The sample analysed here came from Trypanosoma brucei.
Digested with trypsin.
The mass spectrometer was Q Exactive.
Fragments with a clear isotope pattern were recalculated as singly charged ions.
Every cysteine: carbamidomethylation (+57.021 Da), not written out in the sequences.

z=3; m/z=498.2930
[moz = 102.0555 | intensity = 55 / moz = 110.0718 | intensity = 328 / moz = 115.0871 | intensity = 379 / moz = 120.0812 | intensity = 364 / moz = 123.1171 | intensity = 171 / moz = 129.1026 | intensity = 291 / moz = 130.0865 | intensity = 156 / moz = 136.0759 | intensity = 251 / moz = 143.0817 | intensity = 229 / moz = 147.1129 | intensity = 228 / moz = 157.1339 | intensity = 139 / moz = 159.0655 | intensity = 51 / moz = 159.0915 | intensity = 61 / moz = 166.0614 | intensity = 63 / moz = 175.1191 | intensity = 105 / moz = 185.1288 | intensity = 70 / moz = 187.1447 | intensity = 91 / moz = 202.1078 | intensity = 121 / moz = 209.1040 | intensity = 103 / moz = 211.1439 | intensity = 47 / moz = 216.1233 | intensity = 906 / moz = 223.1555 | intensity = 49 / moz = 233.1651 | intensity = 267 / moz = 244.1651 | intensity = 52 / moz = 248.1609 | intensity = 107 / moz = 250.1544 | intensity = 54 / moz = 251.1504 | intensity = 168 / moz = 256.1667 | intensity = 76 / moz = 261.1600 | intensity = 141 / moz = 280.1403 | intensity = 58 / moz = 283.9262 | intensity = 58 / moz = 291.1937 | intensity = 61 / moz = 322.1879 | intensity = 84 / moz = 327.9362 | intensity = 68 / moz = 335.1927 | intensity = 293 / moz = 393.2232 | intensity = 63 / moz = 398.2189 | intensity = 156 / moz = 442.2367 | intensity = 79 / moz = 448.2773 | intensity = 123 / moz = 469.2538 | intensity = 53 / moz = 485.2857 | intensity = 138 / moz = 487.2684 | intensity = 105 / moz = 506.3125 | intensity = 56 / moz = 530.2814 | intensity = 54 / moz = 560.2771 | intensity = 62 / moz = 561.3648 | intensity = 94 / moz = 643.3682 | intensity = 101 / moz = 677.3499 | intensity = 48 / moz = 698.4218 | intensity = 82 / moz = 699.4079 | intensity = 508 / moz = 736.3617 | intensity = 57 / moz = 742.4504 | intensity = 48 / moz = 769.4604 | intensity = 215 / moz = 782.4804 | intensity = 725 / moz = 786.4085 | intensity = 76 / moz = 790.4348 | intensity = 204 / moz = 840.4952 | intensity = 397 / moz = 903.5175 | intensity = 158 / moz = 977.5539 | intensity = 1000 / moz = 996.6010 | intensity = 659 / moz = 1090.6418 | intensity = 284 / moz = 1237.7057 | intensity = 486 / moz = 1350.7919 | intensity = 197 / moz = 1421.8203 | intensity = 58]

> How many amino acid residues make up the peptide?
It contains 14 residues.

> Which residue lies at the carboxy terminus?
Lysine (K)

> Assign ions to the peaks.
110.0718: imm(H)
115.0871: a2
120.0812: imm(F)
129.1026: y1-H2O
130.0865: y1-NH3
143.0817: b2
147.1129: y1
157.1339: internal-AI-CO
185.1288: internal-AI
209.1040: internal-HA
223.1555: internal-LH-CO
233.1651: internal-IF-CO
248.1609: y2
251.1504: internal-LH
256.1667: b3
261.1600: internal-IF
280.1403: internal-HAA
322.1879: internal-LHA
335.1927: y3
393.2232: internal-LHAA
398.2189: internal-FLH
448.2773: y4
469.2538: internal-FLHA
561.3648: y5
698.4218: y6
769.4604: y7
840.4952: y8
977.5539: y9
1090.6418: y10
1237.7057: y11
1350.7919: y12
1421.8203: y13

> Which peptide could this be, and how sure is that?
* AAIFLHAAHLISTK | very high, 99%

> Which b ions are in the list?
b2 and b3.

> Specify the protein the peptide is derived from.
Multifunctional fusion protein (Tb10.70.4280, Q38BS5), residues 111 to 124.